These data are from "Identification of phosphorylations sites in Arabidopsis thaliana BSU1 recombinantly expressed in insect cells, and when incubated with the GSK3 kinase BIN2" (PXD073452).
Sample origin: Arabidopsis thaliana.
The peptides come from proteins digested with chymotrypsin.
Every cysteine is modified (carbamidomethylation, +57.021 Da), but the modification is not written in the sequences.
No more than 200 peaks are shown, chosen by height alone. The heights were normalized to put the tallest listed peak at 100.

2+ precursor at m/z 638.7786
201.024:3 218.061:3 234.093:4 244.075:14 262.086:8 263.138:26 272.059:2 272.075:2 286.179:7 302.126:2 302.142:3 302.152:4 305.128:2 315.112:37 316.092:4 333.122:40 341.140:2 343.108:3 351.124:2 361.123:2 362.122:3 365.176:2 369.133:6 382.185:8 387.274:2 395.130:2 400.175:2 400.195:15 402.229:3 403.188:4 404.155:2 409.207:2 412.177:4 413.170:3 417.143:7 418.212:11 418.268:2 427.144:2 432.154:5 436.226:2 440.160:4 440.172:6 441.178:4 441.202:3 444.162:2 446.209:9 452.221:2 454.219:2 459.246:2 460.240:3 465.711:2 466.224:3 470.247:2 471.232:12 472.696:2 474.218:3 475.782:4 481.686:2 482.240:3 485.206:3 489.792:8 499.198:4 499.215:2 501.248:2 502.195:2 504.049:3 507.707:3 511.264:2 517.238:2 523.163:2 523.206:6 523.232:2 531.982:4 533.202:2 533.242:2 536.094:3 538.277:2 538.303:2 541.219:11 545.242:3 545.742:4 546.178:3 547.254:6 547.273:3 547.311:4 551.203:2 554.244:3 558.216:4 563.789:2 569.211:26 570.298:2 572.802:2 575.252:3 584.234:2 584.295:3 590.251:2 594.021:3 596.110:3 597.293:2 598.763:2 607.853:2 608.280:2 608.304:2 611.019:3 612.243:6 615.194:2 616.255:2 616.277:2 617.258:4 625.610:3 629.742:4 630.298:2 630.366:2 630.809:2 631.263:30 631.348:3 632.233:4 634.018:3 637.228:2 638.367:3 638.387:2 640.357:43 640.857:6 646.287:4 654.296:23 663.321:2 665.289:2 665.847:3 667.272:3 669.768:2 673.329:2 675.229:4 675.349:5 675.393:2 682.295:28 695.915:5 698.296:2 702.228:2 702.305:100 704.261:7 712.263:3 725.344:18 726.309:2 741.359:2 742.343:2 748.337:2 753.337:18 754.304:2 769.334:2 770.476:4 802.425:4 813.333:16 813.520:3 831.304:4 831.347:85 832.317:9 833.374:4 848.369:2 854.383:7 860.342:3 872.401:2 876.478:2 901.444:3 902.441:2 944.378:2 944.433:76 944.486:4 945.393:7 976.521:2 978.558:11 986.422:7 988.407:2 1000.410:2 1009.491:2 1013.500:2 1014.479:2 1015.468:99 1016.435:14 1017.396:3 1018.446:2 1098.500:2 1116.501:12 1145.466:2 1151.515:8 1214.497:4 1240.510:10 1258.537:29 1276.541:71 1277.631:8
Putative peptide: CTALEACAHPF
P(correct): 0.99
Elemental formula: C54H81N15O17S2
Precursor error: +3.9 ppm
Explained intensity: 52%
Cleavages seen: 9 of 10
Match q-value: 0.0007
Neutral mass: 1275.543 Da
Fragment assignments: {"263.138": "y2", "400.195": "y3", "471.232": "y4", "631.263": "y5", "702.305": "y6", "831.347": "y7", "944.433": "y8", "1015.468": "y9", "1116.501": "y10", "262.086": "b2", "333.122": "b3", "446.209": "b4", "575.252": "b5", "646.287": "b6", "507.707": "b9++", "382.185": "y3-H2O", "813.333": "y7-H2O", "1098.500": "y10-H2O", "244.075": "b2-H2O", "315.112": "b3-H2O", "234.093": "a2", "305.128": "a3", "418.212": "a4", "547.254": "a5", "1276.541": "parent", "286.179": "internal TAL", "369.133": "internal CAH", "432.154": "internal EACA", "440.172": "internal ACAH", "441.178": "internal ACAH iso1"}